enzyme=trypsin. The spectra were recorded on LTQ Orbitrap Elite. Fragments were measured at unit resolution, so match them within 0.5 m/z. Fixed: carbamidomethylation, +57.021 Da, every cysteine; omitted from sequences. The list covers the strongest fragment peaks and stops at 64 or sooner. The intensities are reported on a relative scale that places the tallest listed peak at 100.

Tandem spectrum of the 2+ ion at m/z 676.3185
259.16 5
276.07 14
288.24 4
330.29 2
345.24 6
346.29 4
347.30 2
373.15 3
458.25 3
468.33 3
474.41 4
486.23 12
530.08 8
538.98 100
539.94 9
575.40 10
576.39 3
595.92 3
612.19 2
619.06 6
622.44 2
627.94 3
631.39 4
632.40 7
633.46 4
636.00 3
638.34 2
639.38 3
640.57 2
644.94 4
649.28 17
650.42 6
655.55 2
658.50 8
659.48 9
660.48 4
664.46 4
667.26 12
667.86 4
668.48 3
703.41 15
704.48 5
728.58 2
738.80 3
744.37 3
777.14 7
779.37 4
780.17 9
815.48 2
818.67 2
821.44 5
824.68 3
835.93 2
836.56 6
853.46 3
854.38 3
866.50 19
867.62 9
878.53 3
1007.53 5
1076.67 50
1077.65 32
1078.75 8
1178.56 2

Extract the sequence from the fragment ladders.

The precursor ion (m/z 676.3185, charge 2+) has a neutral mass of 1350.622 Da.

y ladder (C-terminus first), start = water + proton (19.018):
y2 288.24: +269.22 = a gap that may be L/I + R (this step gives no order)
y(n) 474.41: +186.17 = a gap that may be W, or A + D, or E + G, or S + V (this step gives no order)
y(n) 575.40: +100.99 = T
y(n) 703.41: +128.01 = K/Q
y(n) 866.50: +163.09 = Y
y(n) 1076.67: +210.17 = a gap that may be L/I + P (this step gives no order)
MH+ minus the last y ion: 274.96 = a gap that may be C(+57.02) + D, or F + K/Q, or K/Q + M(+15.99) (this step gives no order)

From the N-terminus, the b series, with one proton (1.007) as its origin:
b2 276.07: +275.06 = a gap that may be C(+57.02) + D, or F + K/Q, or K/Q + M(+15.99) (this step gives no order)
b3 373.15: +97.08 = P
b4 486.23: +113.08 = L/I
b5 649.28: +163.05 = Y
b7 878.53: +229.25 = a gap that may be D + N, or K/Q + T (this step gives no order)
b8 1007.53: +129.00 = E
How far from the last b ion to MH+ minus water? 326.09 = a gap consistent with Y + Y

From b 1007.53, y 288.24 and the neutral mass: 56.87 = G

So far the sequence reads {275.06}PLY(K/Q)TEG{269.22}, with masses in place of the unread parts. Any L could be I.

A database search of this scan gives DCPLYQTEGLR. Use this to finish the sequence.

DC(+57.02) accounts for the 275.06 gap (calc. 275.058).
LR accounts for the 269.22 gap (calc. 269.185).
Peptide mass: 1350.624 Da (calculated).

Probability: 0.99
Fragment annotation: 276.07 b2+, 288.24 y2+, 373.15 b3+, 458.25 a4+, 468.33 b4-H2O+, 474.41 y4+, 486.23 b4+, 538.98 y9++, 575.40 y5+, 576.39 y5+ isotope, 649.28 b5+, 650.42 b5+ isotope, 667.26 precursor-H2O++, 703.41 y6+, 704.48 y6+ isotope, 866.50 y7+, 867.62 y7+ isotope, 878.53 b7+, 1007.53 b8+, 1076.67 y9+, 1077.65 y9+ isotope